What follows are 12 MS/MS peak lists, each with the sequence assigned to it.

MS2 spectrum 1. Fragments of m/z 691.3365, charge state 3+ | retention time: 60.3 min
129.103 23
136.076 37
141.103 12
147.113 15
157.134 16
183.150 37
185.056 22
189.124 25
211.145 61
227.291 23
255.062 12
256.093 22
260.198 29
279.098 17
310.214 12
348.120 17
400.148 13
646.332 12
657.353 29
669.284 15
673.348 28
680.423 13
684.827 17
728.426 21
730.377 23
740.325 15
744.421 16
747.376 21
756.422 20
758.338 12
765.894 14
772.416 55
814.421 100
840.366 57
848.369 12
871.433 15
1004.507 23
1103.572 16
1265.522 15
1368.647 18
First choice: DSAGNPAGGELVSADRAEDLK 90%
Explained intensity: 33%
Peak labels:
129.103 23 y1-H2O
136.076 37 unassigned
141.103 12 unassigned
147.113 15 y1
157.134 16 unassigned
183.150 37 unassigned
185.056 22 b2-H2O
189.124 25 unassigned
211.145 61 unassigned
227.291 23 unassigned
255.062 12 unassigned
256.093 22 b3-H2O
260.198 29 y2
279.098 17 unassigned
310.214 12 unassigned
348.120 17 unassigned
400.148 13 unassigned
646.332 12 unassigned
657.353 29 unassigned
669.284 15 unassigned
673.348 28 y12(2+)
680.423 13 unassigned
684.827 17 unassigned
728.426 21 unassigned
730.377 23 y14(2+)
740.325 15 unassigned
744.421 16 unassigned
747.376 21 unassigned
756.422 20 unassigned
758.338 12 unassigned
765.894 14 y15(2+)
772.416 55 unassigned
814.421 100 y16(2+)
840.366 57 unassigned
848.369 12 unassigned
871.433 15 unassigned
1004.507 23 y9
1103.572 16 y10
1265.522 15 unassigned
1368.647 18 unassigned

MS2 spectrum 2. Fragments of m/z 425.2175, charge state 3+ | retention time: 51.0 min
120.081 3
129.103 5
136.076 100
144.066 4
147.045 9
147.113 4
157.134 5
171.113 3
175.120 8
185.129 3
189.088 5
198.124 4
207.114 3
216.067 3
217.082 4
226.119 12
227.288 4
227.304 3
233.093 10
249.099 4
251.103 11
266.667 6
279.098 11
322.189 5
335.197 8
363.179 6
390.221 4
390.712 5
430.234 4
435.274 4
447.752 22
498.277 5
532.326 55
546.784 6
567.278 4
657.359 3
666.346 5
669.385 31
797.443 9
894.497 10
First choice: YDTPQHPLFR 99%
Explained intensity: 81%
Peak labels:
120.081 3 imm(F)
129.103 5 unassigned
136.076 100 imm(Y)
144.066 4 unassigned
147.045 9 unassigned
147.113 4 unassigned
157.134 5 unassigned
171.113 3 unassigned
175.120 8 y1
185.129 3 unassigned
189.088 5 internal DT-CO
198.124 4 internal PQ-CO
207.114 3 unassigned
216.067 3 unassigned
217.082 4 internal DT
226.119 12 internal PQ
227.288 4 unassigned
227.304 3 unassigned
233.093 10 unassigned
249.099 4 unassigned
251.103 11 a2
266.667 6 y4(2+)
279.098 11 b2
322.189 5 y2
335.197 8 y5(2+)
363.179 6 internal PQH
390.221 4 unassigned
390.712 5 y6-NH3(2+)
430.234 4 unassigned
435.274 4 y3
447.752 22 y7(2+)
498.277 5 y8(2+)
532.326 55 y4
546.784 6 y9-H2O(2+)
567.278 4 unassigned
657.359 3 unassigned
666.346 5 unassigned
669.385 31 y5
797.443 9 y6
894.497 10 y7

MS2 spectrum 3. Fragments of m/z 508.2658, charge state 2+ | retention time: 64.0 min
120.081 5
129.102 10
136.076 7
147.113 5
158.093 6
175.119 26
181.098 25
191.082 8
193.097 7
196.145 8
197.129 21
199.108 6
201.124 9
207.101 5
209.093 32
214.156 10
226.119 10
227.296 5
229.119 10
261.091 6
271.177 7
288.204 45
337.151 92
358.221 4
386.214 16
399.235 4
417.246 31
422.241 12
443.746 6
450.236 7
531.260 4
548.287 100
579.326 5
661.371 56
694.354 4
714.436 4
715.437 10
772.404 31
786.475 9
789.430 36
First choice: EPQIMELR 99%
Explained intensity: 74%
Peak labels:
120.081 5 unassigned
129.102 10 unassigned
136.076 7 unassigned
147.113 5 unassigned
158.093 6 y1-NH3
175.119 26 y1
181.098 25 unassigned
191.082 8 unassigned
193.097 7 unassigned
196.145 8 unassigned
197.129 21 unassigned
199.108 6 a2
201.124 9 unassigned
207.101 5 unassigned
209.093 32 b2-H2O
214.156 10 unassigned
226.119 10 internal PQ
227.296 5 unassigned
229.119 10 unassigned
261.091 6 internal ME
271.177 7 y2-NH3
288.204 45 y2
337.151 92 b3-H2O
358.221 4 unassigned
386.214 16 y6-H2O(2+)
399.235 4 y3-H2O
417.246 31 y3
422.241 12 unassigned
443.746 6 y7(2+)
450.236 7 b4-H2O
531.260 4 y4-NH3
548.287 100 y4
579.326 5 unassigned
661.371 56 y5
694.354 4 unassigned
714.436 4 unassigned
715.437 10 unassigned
772.404 31 y6-NH3
786.475 9 unassigned
789.430 36 y6

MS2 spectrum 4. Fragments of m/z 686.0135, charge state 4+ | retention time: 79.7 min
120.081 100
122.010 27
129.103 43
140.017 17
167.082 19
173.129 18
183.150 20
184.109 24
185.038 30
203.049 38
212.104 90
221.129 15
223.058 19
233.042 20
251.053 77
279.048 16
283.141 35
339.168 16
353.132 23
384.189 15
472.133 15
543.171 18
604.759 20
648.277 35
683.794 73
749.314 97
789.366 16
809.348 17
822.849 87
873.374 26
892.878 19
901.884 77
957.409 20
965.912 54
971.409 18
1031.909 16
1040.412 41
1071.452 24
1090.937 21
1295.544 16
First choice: EC(+45.99)PNATC(+45.99)GAGTFMASHFDRHYC(+45.99)GK 99%
Explained intensity: 78%
Peak labels:
120.081 100 imm(F)
122.010 27 unassigned
129.103 43 y1-H2O
140.017 17 unassigned
167.082 19 unassigned
173.129 18 unassigned
183.150 20 unassigned
184.109 24 internal PN-CO
185.038 30 unassigned
203.049 38 unassigned
212.104 90 internal PN
221.129 15 unassigned
223.058 19 unassigned
233.042 20 unassigned
251.053 77 a2
279.048 16 b2
283.141 35 internal PNA
339.168 16 unassigned
353.132 23 y3
384.189 15 internal PNAT
472.133 15 b4-H2O
543.171 18 b5-H2O
604.759 20 y9(2+)
648.277 35 y10(2+)
683.794 73 y11(2+)
749.314 97 y12(2+)
789.366 16 unassigned
809.348 17 unassigned
822.849 87 y13(2+)
873.374 26 y14(2+)
892.878 19 y15-H2O(2+)
901.884 77 y15(2+)
957.409 20 y17-NH3(2+)
965.912 54 y17(2+)
971.409 18 unassigned
1031.909 16 unassigned
1040.412 41 y18(2+)
1071.452 24 y8
1090.937 21 y19(2+)
1295.544 16 y10

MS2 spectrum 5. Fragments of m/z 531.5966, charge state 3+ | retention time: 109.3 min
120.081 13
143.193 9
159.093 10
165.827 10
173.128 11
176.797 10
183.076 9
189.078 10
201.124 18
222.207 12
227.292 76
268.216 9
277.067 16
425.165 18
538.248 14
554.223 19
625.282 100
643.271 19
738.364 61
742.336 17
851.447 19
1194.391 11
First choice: EANQEAVLLSLC(+45.99)TR 90%
Explained intensity: 62%
Peak labels:
120.081 13 unassigned
143.193 9 unassigned
159.093 10 unassigned
165.827 10 unassigned
173.128 11 internal LS-CO
176.797 10 unassigned
183.076 9 b2-H2O
189.078 10 unassigned
201.124 18 internal LS
222.207 12 unassigned
227.292 76 unassigned
268.216 9 unassigned
277.067 16 unassigned
425.165 18 y3
538.248 14 y4
554.223 19 b5-H2O
625.282 100 y5
643.271 19 b6
738.364 61 y6
742.336 17 b7
851.447 19 y7
1194.391 11 unassigned

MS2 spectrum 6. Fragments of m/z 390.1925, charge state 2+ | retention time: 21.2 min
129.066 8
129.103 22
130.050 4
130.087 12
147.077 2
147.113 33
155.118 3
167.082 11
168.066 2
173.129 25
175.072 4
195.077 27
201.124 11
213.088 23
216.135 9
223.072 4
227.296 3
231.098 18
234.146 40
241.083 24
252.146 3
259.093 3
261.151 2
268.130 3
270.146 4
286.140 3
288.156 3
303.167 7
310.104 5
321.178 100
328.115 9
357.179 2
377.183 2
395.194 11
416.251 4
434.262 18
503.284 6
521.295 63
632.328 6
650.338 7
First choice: EESLSSK 99%
Explained intensity: 79%
Peak labels:
129.066 8 unassigned
129.103 22 y1-H2O
130.050 4 unassigned
130.087 12 y1-NH3
147.077 2 internal SS-CO
147.113 33 y1
155.118 3 unassigned
167.082 11 unassigned
168.066 2 unassigned
173.129 25 internal SL-CO
175.072 4 internal SS
195.077 27 unassigned
201.124 11 internal SL
213.088 23 unassigned
216.135 9 y2-H2O
223.072 4 unassigned
227.296 3 unassigned
231.098 18 a2
234.146 40 y2
241.083 24 b2-H2O
252.146 3 y5-H2O(2+)
259.093 3 b2
261.151 2 y5(2+)
268.130 3 unassigned
270.146 4 internal SLS-H2O
286.140 3 unassigned
288.156 3 internal SLS
303.167 7 y3-H2O
310.104 5 unassigned
321.178 100 y3
328.115 9 b3-H2O
357.179 2 unassigned
377.183 2 unassigned
395.194 11 unassigned
416.251 4 y4-H2O
434.262 18 y4
503.284 6 y5-H2O
521.295 63 y5
632.328 6 y6-H2O
650.338 7 y6

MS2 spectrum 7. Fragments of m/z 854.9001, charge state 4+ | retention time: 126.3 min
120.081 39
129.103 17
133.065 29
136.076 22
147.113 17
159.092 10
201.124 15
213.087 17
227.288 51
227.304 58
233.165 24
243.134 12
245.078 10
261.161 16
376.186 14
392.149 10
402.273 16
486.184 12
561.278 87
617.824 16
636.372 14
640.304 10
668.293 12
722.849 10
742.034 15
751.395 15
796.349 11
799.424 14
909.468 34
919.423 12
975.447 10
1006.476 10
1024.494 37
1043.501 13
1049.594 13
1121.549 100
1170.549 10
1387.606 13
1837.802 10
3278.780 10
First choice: LFDEYQIDYIIHGDDPC(+45.99)VLPDGTDAYALAK 90%
Explained intensity: 67%
Peak labels:
120.081 39 imm(F)
129.103 17 y1-H2O
133.065 29 unassigned
136.076 22 imm(Y)
147.113 17 y1
159.092 10 unassigned
201.124 15 y2-NH3
213.087 17 internal DP
227.288 51 unassigned
227.304 58 unassigned
233.165 24 a2
243.134 12 unassigned
245.078 10 internal DE
261.161 16 b2
376.186 14 b3
392.149 10 unassigned
402.273 16 y4
486.184 12 internal PDGTD
561.278 87 y11(2+)
617.824 16 y12(2+)
636.372 14 y6
640.304 10 unassigned
668.293 12 b5
722.849 10 unassigned
742.034 15 unassigned
751.395 15 y7
796.349 11 b6
799.424 14 unassigned
909.468 34 y9
919.423 12 b15(2+)
975.447 10 unassigned
1006.476 10 y10-H2O
1024.494 37 y10
1043.501 13 unassigned
1049.594 13 unassigned
1121.549 100 y11
1170.549 10 unassigned
1387.606 13 unassigned
1837.802 10 b15
3278.780 10 unassigned

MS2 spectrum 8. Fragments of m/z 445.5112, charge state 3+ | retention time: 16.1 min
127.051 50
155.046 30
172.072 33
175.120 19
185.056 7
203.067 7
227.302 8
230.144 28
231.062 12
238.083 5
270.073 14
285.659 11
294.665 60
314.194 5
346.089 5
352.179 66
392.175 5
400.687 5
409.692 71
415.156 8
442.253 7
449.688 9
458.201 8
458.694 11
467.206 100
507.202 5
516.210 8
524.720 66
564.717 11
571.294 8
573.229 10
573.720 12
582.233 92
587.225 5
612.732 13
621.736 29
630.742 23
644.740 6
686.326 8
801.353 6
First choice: GNDDDDDEQRR 99%
Explained intensity: 82%
Peak labels:
127.051 50 unassigned
155.046 30 b2-NH3
172.072 33 b2
175.120 19 y1
185.056 7 unassigned
203.067 7 internal DD-CO
227.302 8 unassigned
230.144 28 y3(2+)
231.062 12 internal DD
238.083 5 unassigned
270.073 14 b3-NH3
285.659 11 y4-H2O(2+)
294.665 60 y4(2+)
314.194 5 y2-NH3
346.089 5 internal DDD
352.179 66 y5(2+)
392.175 5 unassigned
400.687 5 y6-H2O(2+)
409.692 71 y6(2+)
415.156 8 unassigned
442.253 7 y3-NH3
449.688 9 unassigned
458.201 8 y7-H2O(2+)
458.694 11 y7-NH3(2+)
467.206 100 y7(2+)
507.202 5 unassigned
516.210 8 y8-NH3(2+)
524.720 66 y8(2+)
564.717 11 unassigned
571.294 8 y4-NH3
573.229 10 y9-H2O(2+)
573.720 12 y9-NH3(2+)
582.233 92 y9(2+)
587.225 5 unassigned
612.732 13 unassigned
621.736 29 unassigned
630.742 23 y10-NH3(2+)
644.740 6 unassigned
686.326 8 y5-NH3
801.353 6 y6-NH3

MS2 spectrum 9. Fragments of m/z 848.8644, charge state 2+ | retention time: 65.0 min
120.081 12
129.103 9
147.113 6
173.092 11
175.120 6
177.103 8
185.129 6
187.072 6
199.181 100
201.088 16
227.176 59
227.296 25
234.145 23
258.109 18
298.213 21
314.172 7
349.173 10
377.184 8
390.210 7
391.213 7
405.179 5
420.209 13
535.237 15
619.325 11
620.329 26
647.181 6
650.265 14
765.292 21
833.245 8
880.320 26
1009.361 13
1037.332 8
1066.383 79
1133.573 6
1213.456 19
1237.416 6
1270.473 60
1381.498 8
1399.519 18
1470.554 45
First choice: LIAEGFGEDDDDADSK 99%
Explained intensity: 83%
Peak labels:
120.081 12 imm(F)
129.103 9 y1-H2O
147.113 6 y1
173.092 11 internal AE-CO
175.120 6 unassigned
177.103 8 unassigned
185.129 6 internal IA
187.072 6 internal EG
199.181 100 a2
201.088 16 internal AE
227.176 59 b2
227.296 25 unassigned
234.145 23 y2
258.109 18 internal AEG
298.213 21 b3
314.172 7 internal IAE
349.173 10 y3
377.184 8 unassigned
390.210 7 unassigned
391.213 7 unassigned
405.179 5 internal AEGF
420.209 13 y4
535.237 15 y5
619.325 11 unassigned
620.329 26 unassigned
647.181 6 unassigned
650.265 14 y6
765.292 21 y7
833.245 8 unassigned
880.320 26 y8
1009.361 13 y9
1037.332 8 unassigned
1066.383 79 y10
1133.573 6 unassigned
1213.456 19 y11
1237.416 6 unassigned
1270.473 60 y12
1381.498 8 y13-H2O
1399.519 18 y13
1470.554 45 y14

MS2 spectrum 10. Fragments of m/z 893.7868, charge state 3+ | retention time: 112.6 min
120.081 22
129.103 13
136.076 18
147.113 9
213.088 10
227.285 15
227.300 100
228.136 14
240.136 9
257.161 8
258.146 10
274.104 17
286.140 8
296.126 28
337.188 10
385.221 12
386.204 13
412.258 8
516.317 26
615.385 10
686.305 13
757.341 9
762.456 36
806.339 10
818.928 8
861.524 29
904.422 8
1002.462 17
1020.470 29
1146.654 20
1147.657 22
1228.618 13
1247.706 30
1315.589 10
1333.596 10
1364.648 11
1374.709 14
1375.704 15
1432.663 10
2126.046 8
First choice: ITFSGQADEAPDTVTGDIVFVIQQK 90%
Explained intensity: 54%
Peak labels:
120.081 22 imm(F)
129.103 13 y1-H2O
136.076 18 unassigned
147.113 9 y1
213.088 10 internal PD
227.285 15 unassigned
227.300 100 unassigned
228.136 14 unassigned
240.136 9 unassigned
257.161 8 y2-H2O
258.146 10 y2-NH3
274.104 17 internal TGD
286.140 8 internal GDI
296.126 28 unassigned
337.188 10 unassigned
385.221 12 y3-H2O
386.204 13 y3-NH3
412.258 8 unassigned
516.317 26 y4
615.385 10 y5
686.305 13 unassigned
757.341 9 unassigned
762.456 36 y6
806.339 10 unassigned
818.928 8 unassigned
861.524 29 y7
904.422 8 unassigned
1002.462 17 b10-H2O
1020.470 29 b10
1146.654 20 y10
1147.657 22 y10 iso1
1228.618 13 unassigned
1247.706 30 y11
1315.589 10 b13-H2O
1333.596 10 b13
1364.648 11 unassigned
1374.709 14 unassigned
1375.704 15 unassigned
1432.663 10 b14
2126.046 8 unassigned

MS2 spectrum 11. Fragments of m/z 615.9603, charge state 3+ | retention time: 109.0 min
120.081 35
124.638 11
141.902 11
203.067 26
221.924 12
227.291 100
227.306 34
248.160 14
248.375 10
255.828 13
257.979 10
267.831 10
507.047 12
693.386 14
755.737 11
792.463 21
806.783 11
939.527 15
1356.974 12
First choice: SDADGTMTQFVQGFITK 90%
Explained intensity: 33%
Peak labels:
120.081 35 imm(F)
124.638 11 unassigned
141.902 11 unassigned
203.067 26 b2
221.924 12 unassigned
227.291 100 unassigned
227.306 34 unassigned
248.160 14 y2
248.375 10 unassigned
255.828 13 unassigned
257.979 10 unassigned
267.831 10 unassigned
507.047 12 unassigned
693.386 14 y6
755.737 11 unassigned
792.463 21 y7
806.783 11 unassigned
939.527 15 y8
1356.974 12 unassigned

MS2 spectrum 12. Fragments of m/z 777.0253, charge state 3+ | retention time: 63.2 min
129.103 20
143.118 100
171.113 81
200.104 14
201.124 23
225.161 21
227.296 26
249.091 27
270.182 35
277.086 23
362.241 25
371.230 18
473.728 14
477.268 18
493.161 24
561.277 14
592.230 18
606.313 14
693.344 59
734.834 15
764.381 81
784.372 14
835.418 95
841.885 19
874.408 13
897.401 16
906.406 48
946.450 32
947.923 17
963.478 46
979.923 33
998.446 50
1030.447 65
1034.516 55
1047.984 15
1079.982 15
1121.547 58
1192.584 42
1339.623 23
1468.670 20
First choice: GLVTM(+15.99)EDVEM(+15.99)ASAQAASEDSKK 99%
Explained intensity: 95%
Peak labels:
129.103 20 y1-H2O
143.118 100 a2
171.113 81 b2
200.104 14 internal AQ
201.124 23 internal VT
225.161 21 unassigned
227.296 26 unassigned
249.091 27 internal TM(+15.99)
270.182 35 b3
277.086 23 internal M(+15.99)E
362.241 25 y3
371.230 18 b4
473.728 14 y9-NH3(2+)
477.268 18 y4
493.161 24 internal TM(+15.99)ED
561.277 14 y11(2+)
592.230 18 unassigned
606.313 14 y5
693.344 59 y6
734.834 15 y14(2+)
764.381 81 y7
784.372 14 y15(2+)
835.418 95 y8
841.885 19 y16(2+)
874.408 13 y17-CH4SO(2+)
897.401 16 y17-H2O(2+)
906.406 48 y17(2+)
946.450 32 y9-NH3
947.923 17 y18-CH4SO(2+)
963.478 46 y9
979.923 33 y18(2+)
998.446 50 y19-CH4SO(2+)
1030.447 65 y19(2+)
1034.516 55 y10
1047.984 15 y20-CH4SO(2+)
1079.982 15 y20(2+)
1121.547 58 y11
1192.584 42 y12
1339.623 23 y13
1468.670 20 y14

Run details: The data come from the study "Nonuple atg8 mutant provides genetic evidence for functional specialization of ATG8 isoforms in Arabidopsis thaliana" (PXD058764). The origin of the sample is Arabidopsis thaliana. The sample: strain: Col-0; material: seedlings, 7-day-old; extract: streptavidin pull-down of biotinylated proteins, on-bead trypsin digest. Protein cleavage by trypsin. Acquisition details: instrument Orbitrap Exploris 480, fragmentation HCD.